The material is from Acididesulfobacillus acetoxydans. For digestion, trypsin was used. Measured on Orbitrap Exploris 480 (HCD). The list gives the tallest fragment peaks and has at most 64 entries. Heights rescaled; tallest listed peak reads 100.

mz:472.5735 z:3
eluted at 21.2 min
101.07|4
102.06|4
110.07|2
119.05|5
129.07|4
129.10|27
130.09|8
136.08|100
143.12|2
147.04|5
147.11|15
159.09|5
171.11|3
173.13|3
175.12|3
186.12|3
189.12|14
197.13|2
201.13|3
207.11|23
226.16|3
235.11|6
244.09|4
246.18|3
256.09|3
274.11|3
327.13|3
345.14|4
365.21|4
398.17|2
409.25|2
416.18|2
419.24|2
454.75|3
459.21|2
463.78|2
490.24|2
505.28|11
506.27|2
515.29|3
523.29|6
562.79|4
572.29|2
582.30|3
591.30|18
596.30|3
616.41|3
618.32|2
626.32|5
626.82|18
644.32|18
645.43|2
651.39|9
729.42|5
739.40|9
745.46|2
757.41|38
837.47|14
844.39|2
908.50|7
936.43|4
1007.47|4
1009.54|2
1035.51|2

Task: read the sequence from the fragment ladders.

Neutral mass 1414.699 Da (precursor m/z 472.5735, 3+).

Start at 19.018 (water plus a proton) and follow the y series from the C-terminus:
y1 147.11: +128.09 = K
y2 246.18: +99.07 = V
y3 409.25: +163.07 = Y
y4 523.29: +114.04 = N
y5 651.39: +128.10 = K
y6 837.47: +186.08 = W
y7 908.50: +71.03 = A
y8 1009.54: +101.04 = T
Mass difference, last y ion to MH+: 406.17 = a gap that this step does not resolve

Take a proton (1.007) as the start and read the b series from the N-terminus:
b2 235.11: +234.10 = tentatively A + Y, or F + S, or H + P, order unknown
b 1007.47: +772.36 = a gap that this step does not resolve
Beyond the last b ion, up to the whole peptide (MH+, less water): 390.23 = a gap that this step does not resolve

Between the cleavages of b 235.11 and y 1009.54, by the precursor mass: 172.06 = tentatively D + G, order unknown

Together the steps give <gap 234.10><gap 172.06>TAWKNYVK, with each open stretch written as its mass.

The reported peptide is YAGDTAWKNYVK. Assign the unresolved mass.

- YA: calculated 234.100, observed 234.10
- GD: calculated 172.048, observed 172.06
Calculated mass 1414.688 Da; observed 1414.699 Da.

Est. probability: 99%
Assignments:
136.08: imm Y
129.10: y1-H2O
207.11: a2
626.82: y11++
591.30: y10++
147.11: y1
837.47: y6
505.28: y8++
651.39: y5
130.09: y1-NH3
908.50: y7
523.29: y4
235.11: b2
159.09: imm W
101.07: int. AG-CO
345.14: int. AGDT
129.07: int. AG
244.09: int. AGD
1007.47: b9
562.79: y9++
454.75: y7++
256.09: int. GDT-H2O
246.18: y2
274.11: int. GDT
582.30: y10-H2O++
409.25: y3
419.24: y6++
1009.54: y8